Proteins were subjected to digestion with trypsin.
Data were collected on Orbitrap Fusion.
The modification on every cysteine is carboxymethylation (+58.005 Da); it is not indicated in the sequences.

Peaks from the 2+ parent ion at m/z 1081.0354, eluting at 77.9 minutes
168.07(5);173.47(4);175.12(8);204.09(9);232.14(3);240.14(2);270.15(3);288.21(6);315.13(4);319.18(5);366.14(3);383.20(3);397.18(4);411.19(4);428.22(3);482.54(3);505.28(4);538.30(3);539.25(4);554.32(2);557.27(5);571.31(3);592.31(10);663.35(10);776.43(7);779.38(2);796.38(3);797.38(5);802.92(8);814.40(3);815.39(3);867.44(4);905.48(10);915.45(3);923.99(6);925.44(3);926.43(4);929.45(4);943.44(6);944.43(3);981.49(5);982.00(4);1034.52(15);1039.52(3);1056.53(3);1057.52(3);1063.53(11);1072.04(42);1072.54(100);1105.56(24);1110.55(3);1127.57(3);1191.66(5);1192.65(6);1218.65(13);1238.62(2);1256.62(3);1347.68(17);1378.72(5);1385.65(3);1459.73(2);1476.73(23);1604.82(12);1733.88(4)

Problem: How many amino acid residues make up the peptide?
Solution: 20 amino acid residues.

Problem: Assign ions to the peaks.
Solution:
175.12	y1 +R
232.14	y2 +G
319.18	y3 +S
505.28	y5 +SV
592.31	y6 +S
663.35	y7 +A
776.43	y8 +L
905.48	y9 +E
1034.52	y10 +E
1105.56	y11 +A
1218.65	y12 +L
1347.68	y13 +E
1476.73	y14 +E
1604.82	y15 +K
802.92	y15^2+
1733.88	y16 +E
867.44	y16^2+
923.99	y17^2+ +L
981.49	y18^2+ +D
315.13	b3 +QAD
428.22	b4 +L
557.27	b5 +E
814.40	b7 +KE
943.44	b8 +E
1056.53	b9 +L
1127.57	b10 +A
1256.62	b11 +E
1385.65	b12 +E
1459.73	y14-NH3
915.45	y17-NH3^2+
411.19	b4-NH3
539.25	b5-H2O
796.38	b7-H2O
797.38	b7-NH3
925.44	b8-H2O
926.43	b8-NH3
1039.52	b9-NH3
1110.55	b10-NH3
1238.62	b11-H2O
1072.04	precursor-H2O^2+
1072.54	precursor-NH3^2+

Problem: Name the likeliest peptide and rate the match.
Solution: QADLEKEELAEELASSVSGR - confident

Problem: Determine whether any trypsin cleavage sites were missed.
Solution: The sequence shows 1: after K6.

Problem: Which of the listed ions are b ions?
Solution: b3, b4, b5, b7, b8, b9, b10, b11 and b12.

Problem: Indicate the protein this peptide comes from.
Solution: Myosin-11 (A0A480XQF0), residues 1735 to 1754 (other genes whose proteins hold it: 19).